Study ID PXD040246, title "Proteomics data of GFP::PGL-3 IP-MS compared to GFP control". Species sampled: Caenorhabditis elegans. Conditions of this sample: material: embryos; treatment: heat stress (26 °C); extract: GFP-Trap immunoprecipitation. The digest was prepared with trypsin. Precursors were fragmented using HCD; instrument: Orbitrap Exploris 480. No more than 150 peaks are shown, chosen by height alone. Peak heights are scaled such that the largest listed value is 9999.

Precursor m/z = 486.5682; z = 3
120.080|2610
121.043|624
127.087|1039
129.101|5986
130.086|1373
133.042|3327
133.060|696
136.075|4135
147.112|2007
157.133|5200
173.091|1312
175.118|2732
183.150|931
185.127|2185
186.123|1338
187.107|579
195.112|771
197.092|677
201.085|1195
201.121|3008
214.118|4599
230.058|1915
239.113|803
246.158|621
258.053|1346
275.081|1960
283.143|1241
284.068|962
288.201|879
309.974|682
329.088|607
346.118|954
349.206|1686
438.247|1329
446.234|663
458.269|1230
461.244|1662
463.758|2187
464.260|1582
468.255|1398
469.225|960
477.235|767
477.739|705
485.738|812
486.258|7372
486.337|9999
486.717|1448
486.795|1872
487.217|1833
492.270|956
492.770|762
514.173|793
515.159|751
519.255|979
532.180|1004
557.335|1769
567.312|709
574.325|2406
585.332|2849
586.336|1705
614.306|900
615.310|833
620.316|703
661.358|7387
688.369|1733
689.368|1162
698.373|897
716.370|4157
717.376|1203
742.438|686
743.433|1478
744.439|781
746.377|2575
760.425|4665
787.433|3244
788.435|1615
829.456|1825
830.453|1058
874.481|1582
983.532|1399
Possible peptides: {"C(+57.02)NAEGPLMVHTTK": "99%"}
Chemical formula: C60H100N18O20S2; Error: +1.7 ppm; Bond coverage: 9 of 12
Interpreted peaks:
| m/z | ion |
|---|---|
| 129.101 | y(1)-H2O |
| 716.370 | y(6) |
| 133.042 | a(1) |
| 585.332 | y(5) |
| 463.758 | y(8)(2+) |
| 147.112 | y(1) |
| 275.081 | b(2) |
| 829.456 | y(7) |
| 586.336 | y(5) 13C |
| 349.206 | y(3) |
| 464.260 | y(8)(2+) 13C |
| 983.532 | y(9) |
| 468.255 | y(4)-H2O |
| 130.086 | y(1)-NH3 |
| 258.053 | b(2)-NH3 |
| 717.376 | y(6) 13C |
| 830.453 | y(7) 13C |
| 532.180 | b(5) |
| 492.270 | y(9)(2+) |
| 346.118 | b(3) |
| 514.173 | b(5)-H2O |
| 492.770 | y(9)(2+) 13C |
| 515.159 | b(5)-NH3 |
| 329.088 | b(3)-NH3 |